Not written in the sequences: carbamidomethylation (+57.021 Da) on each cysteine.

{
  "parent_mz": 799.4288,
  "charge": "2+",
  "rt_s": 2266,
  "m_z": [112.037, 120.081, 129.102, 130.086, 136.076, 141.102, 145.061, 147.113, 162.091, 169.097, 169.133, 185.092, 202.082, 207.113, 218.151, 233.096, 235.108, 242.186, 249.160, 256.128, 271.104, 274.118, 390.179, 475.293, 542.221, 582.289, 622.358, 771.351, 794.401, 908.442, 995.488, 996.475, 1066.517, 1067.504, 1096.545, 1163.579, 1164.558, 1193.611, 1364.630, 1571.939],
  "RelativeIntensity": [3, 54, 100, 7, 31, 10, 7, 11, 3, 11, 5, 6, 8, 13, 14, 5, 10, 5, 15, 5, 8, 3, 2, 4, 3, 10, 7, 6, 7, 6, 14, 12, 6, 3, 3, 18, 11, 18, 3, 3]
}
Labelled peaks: 129.102 y1-H2O+ | 136.076 immonium Y | 1193.611 y11+ | 249.160 a2+ | 147.113 y1+ | 130.086 y1-NH3+ | 242.186 y2-H2O+ | 1096.545 y10+
Rank 1: YLKPVGTTEADYIK
ID confidence: tentative, 60%
Runners-up: something unlisted, tentative, 40%
Neutral mass: 1596.843 Da
Further peaks fit a co-eluting peptide: FSGGSPASNGDFSGIAK, 2+, precursor 799.88. Ions: 218.151 y2+ | 235.108 b2+ | 622.358 y6+ | 794.401 y8+ | 908.442 y9+ | 1066.517 y11+

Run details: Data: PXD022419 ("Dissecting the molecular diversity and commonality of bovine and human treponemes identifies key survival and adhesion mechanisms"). The peptides result from digestion with trypsin. Instrument of acquisition: Q Exactive.